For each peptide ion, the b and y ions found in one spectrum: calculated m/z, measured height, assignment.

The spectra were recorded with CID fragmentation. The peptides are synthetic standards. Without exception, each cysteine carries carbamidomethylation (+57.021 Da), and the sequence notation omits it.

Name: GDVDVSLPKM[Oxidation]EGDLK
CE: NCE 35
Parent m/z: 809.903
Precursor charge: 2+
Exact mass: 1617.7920
m/z | rel_int % | assignment
----- | ----- | -----
260.197 | 15 | y2
272.124 | 2 | b3
375.224 | 1 | y3
387.151 | 13 | b4
432.245 | 4 | y4
456.245 | 5 | b9(2+)
467.239 | 2 | y8(2+)
486.219 | 14 | b5
523.781 | 4 | y9(2+)
561.288 | 2 | y5
567.297 | 6 | y10(2+)
573.251 | 6 | b6
594.284 | 1 | b11(2+)
616.831 | 22 | y11(2+)
674.345 | 20 | y12(2+)
680.308 | 1 | b13(2+)
686.336 | 14 | b7
708.323 | 5 | y6
723.879 | 70 | y13(2+)
736.851 | 1 | b14(2+)
781.393 | 2 | y14(2+)
783.388 | 1 | b8
836.418 | 1 | y7
911.483 | 1 | b9
933.471 | 100 | y8
1046.555 | 13 | y9
1058.519 | 2 | b10
1133.587 | 53 | y10
1187.561 | 8 | b11
1232.656 | 3 | y11
1347.682 | 2 | y12
1359.610 | 37 | b13
1472.694 | 5 | b14

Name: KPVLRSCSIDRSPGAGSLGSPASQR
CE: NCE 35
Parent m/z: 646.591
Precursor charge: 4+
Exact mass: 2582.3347
m/z | rel_int % | assignment
----- | ----- | -----
198.808 | 1 | b5(3+)
226.155 | 1 | b2
227.818 | 1 | b6(3+)
231.127 | 1 | y4(2+)
279.653 | 9 | y5(2+)
281.162 | 1 | b7(3+)
297.708 | 1 | b5(2+)
303.178 | 1 | y2
310.173 | 1 | b8(3+)
323.169 | 2 | y6(2+)
325.223 | 1 | b3
341.224 | 1 | b6(2+)
347.867 | 1 | b9(3+)
351.680 | 1 | y7(2+)
386.210 | 1 | b10(3+)
390.210 | 3 | y3
408.222 | 1 | y8(2+)
421.239 | 1 | b7(2+)
438.243 | 1 | b11(3+)
438.307 | 1 | b4
461.247 | 5 | y4
464.755 | 1 | b8(2+)
467.254 | 1 | b12(3+)
476.583 | 1 | y15(3+)
480.249 | 1 | y10(2+)
499.605 | 1 | b13(3+)
514.925 | 1 | y16(3+)
521.297 | 1 | b9(2+)
542.291 | 2 | b15(3+)
544.278 | 2 | y12(2+)
558.299 | 27 | y5
561.298 | 3 | b16(3+)
578.811 | 4 | b10(2+)
581.631 | 1 | y18(3+)
590.309 | 7 | b17(3+)
592.805 | 3 | y13(2+)
594.409 | 1 | b5
628.004 | 18 | b18(3+)
636.321 | 2 | y14(2+)
656.861 | 1 | b11(2+)
700.377 | 1 | b12(2+)
702.353 | 23 | y7
708.372 | 1 | b21(3+)
714.371 | 3 | y15(2+)
716.019 | 2 | y21(3+)
732.051 | 1 | b22(3+)
748.904 | 1 | b13(2+)
753.713 | 4 | y22(3+)
777.414 | 2 | b14(2+)
786.736 | 11 | y23(3+)
803.748 | 2 | b24(3+)
812.933 | 20 | b15(2+)
815.437 | 3 | y8
819.087 | 100 | y24(3+)
828.427 | 2 | y17(2+)
841.444 | 5 | b16(2+)
841.471 | 5 | b7
871.943 | 2 | y18(2+)
884.960 | 12 | b17(2+)
902.469 | 1 | y9
928.503 | 1 | b8
941.502 | 6 | b18(2+)
959.490 | 1 | y10
970.013 | 6 | b19(2+)
1013.529 | 5 | b20(2+)
1030.528 | 1 | y11
1041.587 | 1 | b9
1062.055 | 1 | b21(2+)
1073.525 | 1 | y21(2+)
1087.549 | 1 | y12
1097.573 | 1 | b22(2+)
1156.614 | 1 | b10
1179.601 | 1 | y23(2+)
1184.602 | 1 | y13
1271.634 | 1 | y14
1496.800 | 1 | b13

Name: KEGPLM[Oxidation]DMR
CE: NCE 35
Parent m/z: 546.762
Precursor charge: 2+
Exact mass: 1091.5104
m/z | rel_int % | assignment
----- | ----- | -----
175.119 | 4 | y1
258.145 | 3 | b2
263.155 | 1 | b5(2+)
284.615 | 1 | y4(2+)
306.159 | 98 | y2
315.166 | 1 | b3
341.157 | 1 | y5(2+)
389.683 | 3 | y6(2+)
394.186 | 1 | b7(2+)
412.219 | 1 | b4
418.194 | 3 | y7(2+)
421.186 | 3 | y3
459.707 | 1 | b8(2+)
525.303 | 7 | b5
568.222 | 2 | y4
672.339 | 1 | b6
681.306 | 1 | y5
778.359 | 3 | y6
787.365 | 100 | b7
835.380 | 17 | y7
918.406 | 3 | b8
964.423 | 18 | y8

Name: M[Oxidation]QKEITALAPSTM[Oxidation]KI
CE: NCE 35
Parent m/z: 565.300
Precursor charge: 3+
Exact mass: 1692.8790
m/z | rel_int % | assignment
----- | ----- | -----
204.120 | 1 | y3(2+)
260.197 | 3 | y2
267.123 | 1 | b4(2+)
276.101 | 1 | b2
298.160 | 1 | y5(2+)
323.665 | 1 | b5(2+)
346.686 | 32 | y6(2+)
374.189 | 1 | b6(2+)
382.205 | 7 | y7(2+)
404.196 | 1 | b3
407.232 | 1 | y3
409.707 | 7 | b7(2+)
438.747 | 3 | y8(2+)
466.250 | 35 | b8(2+)
474.265 | 2 | y9(2+)
501.768 | 82 | b9(2+)
508.280 | 5 | y4
524.789 | 1 | y10(2+)
550.294 | 7 | b10(2+)
581.331 | 1 | y11(2+)
593.810 | 2 | b11(2+)
595.312 | 3 | y5
644.334 | 1 | b12(2+)
645.852 | 1 | y12(2+)
646.323 | 2 | b5
692.365 | 100 | y6
709.900 | 1 | y13(2+)
717.852 | 14 | b13(2+)
747.371 | 1 | b6
763.402 | 13 | y7
781.899 | 11 | b14(2+)
818.408 | 4 | b7
876.486 | 2 | y8
931.492 | 4 | b8
947.523 | 1 | y9
1002.529 | 12 | b9
1048.571 | 1 | y10
1186.614 | 1 | b11

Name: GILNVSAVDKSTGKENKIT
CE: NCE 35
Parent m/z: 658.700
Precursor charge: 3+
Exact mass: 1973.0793
m/z | rel_int % | assignment
----- | ----- | -----
233.150 | 2 | y2
238.147 | 1 | y4(2+)
284.197 | 4 | b3
361.245 | 1 | y3
395.227 | 2 | y7(2+)
398.240 | 3 | b4
475.287 | 2 | y4
489.267 | 1 | y9(2+)
497.308 | 9 | b5
499.287 | 1 | b10(2+)
542.803 | 4 | b11(2+)
553.314 | 13 | y10(2+)
584.340 | 6 | b6
593.327 | 3 | b12(2+)
604.330 | 6 | y5
610.828 | 10 | y11(2+)
621.838 | 3 | b13(2+)
695.880 | 6 | y13(2+)
732.425 | 2 | y6
739.396 | 100 | y14(2+)
750.407 | 3 | b15(2+)
754.446 | 3 | b8
788.931 | 44 | y15(2+)
789.446 | 44 | y7
807.428 | 3 | b16(2+)
845.952 | 84 | y16(2+)
869.473 | 3 | b9
871.476 | 50 | b17(2+)
890.494 | 2 | y8
902.494 | 86 | y17(2+)
928.018 | 12 | b18(2+)
977.526 | 2 | y9
997.568 | 1 | b10
1084.600 | 2 | b11
1105.621 | 2 | y10
1185.647 | 1 | b12
1220.648 | 1 | y11
1242.669 | 1 | b13
1319.717 | 1 | y12
1370.764 | 1 | b14
1477.786 | 1 | y14

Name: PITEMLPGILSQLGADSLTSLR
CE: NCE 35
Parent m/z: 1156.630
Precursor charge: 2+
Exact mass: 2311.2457
m/z | rel_int % | assignment
----- | ----- | -----
375.235 | 1 | y3
441.234 | 5 | b4
476.283 | 3 | y4
572.275 | 12 | b5
589.367 | 1 | y5
624.333 | 1 | y12(2+)
676.399 | 11 | y6
680.875 | 1 | y13(2+)
685.359 | 28 | b6
737.417 | 1 | y14(2+)
765.928 | 1 | y15(2+)
782.412 | 2 | b7
791.426 | 7 | y7
814.454 | 6 | y16(2+)
839.433 | 4 | b8
862.463 | 6 | y8
870.996 | 3 | y17(2+)
919.484 | 28 | y9
936.517 | 1 | y18(2+)
952.517 | 18 | b9
1001.038 | 1 | y19(2+)
1032.568 | 16 | y10
1051.562 | 3 | y20(2+)
1065.601 | 15 | b10
1108.104 | 1 | y21(2+)
1152.633 | 1 | b11
1160.627 | 1 | y11
1247.659 | 20 | y12
1280.692 | 4 | b12
1360.743 | 29 | y13
1393.776 | 10 | b13
1450.797 | 3 | b14
1473.827 | 2 | y14
1521.834 | 4 | b15
1530.849 | 4 | y15
1627.901 | 100 | y16
1636.861 | 4 | b16
1723.894 | 1 | b17
1740.985 | 8 | y17
1836.978 | 2 | b18
1872.026 | 2 | y18
1938.025 | 1 | b19

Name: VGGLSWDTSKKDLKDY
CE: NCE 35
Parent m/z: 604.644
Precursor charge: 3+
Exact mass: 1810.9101
m/z | rel_int % | assignment
----- | ----- | -----
182.081 | 1 | y1
213.105 | 1 | y3(2+)
214.119 | 2 | b3
297.108 | 1 | y2
327.161 | 1 | y5(2+)
327.203 | 1 | b4
391.208 | 1 | y6(2+)
414.235 | 1 | b5
425.203 | 1 | y3
455.256 | 1 | y7(2+)
498.772 | 1 | y8(2+)
516.261 | 1 | b10(2+)
538.287 | 3 | y4
549.295 | 6 | y9(2+)
580.309 | 1 | b11(2+)
637.822 | 3 | b12(2+)
653.314 | 4 | y5
694.364 | 1 | b13(2+)
699.849 | 10 | y11(2+)
715.341 | 1 | b7
743.365 | 34 | y12(2+)
758.412 | 3 | b14(2+)
781.409 | 1 | y6
799.907 | 5 | y13(2+)
815.925 | 3 | b15(2+)
816.389 | 3 | b8
828.417 | 60 | y14(2+)
856.928 | 100 | y15(2+)
903.421 | 1 | b9
909.504 | 1 | y7
996.536 | 1 | y8
1031.516 | 1 | b10
1097.584 | 1 | y9
1159.611 | 1 | b11
1212.611 | 1 | y10
1274.638 | 1 | b12
1398.690 | 1 | y11

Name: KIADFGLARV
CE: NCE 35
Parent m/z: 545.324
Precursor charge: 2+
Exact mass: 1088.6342
m/z | rel_int % | assignment
----- | ----- | -----
242.186 | 7 | b2
258.169 | 1 | y5(2+)
274.187 | 2 | y2
313.223 | 4 | b3
345.224 | 6 | y3
373.216 | 1 | b7(2+)
389.216 | 1 | y7(2+)
424.735 | 1 | y8(2+)
428.250 | 43 | b4
458.309 | 5 | y4
481.277 | 1 | y9(2+)
486.785 | 27 | b9(2+)
515.330 | 27 | y5
575.319 | 8 | b5
632.340 | 2 | b6
662.398 | 83 | y6
745.424 | 4 | b7
777.425 | 24 | y7
816.461 | 3 | b8
848.462 | 100 | y8
961.547 | 52 | y9
972.562 | 1 | b9

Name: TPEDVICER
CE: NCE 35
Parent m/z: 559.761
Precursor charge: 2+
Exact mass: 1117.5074
m/z | rel_int % | assignment
----- | ----- | -----
175.119 | 3 | y1
199.108 | 8 | b2
289.142 | 1 | y4(2+)
304.162 | 5 | y2
328.150 | 8 | b3
338.676 | 1 | y5(2+)
396.189 | 1 | y6(2+)
443.177 | 17 | b4
460.711 | 3 | y7(2+)
464.192 | 48 | y3
509.237 | 100 | y8(2+)
542.246 | 25 | b5
577.276 | 60 | y4
655.330 | 9 | b6
676.345 | 22 | y5
791.372 | 37 | y6
815.360 | 1 | b7
920.414 | 34 | y7
944.403 | 3 | b8
1017.467 | 3 | y8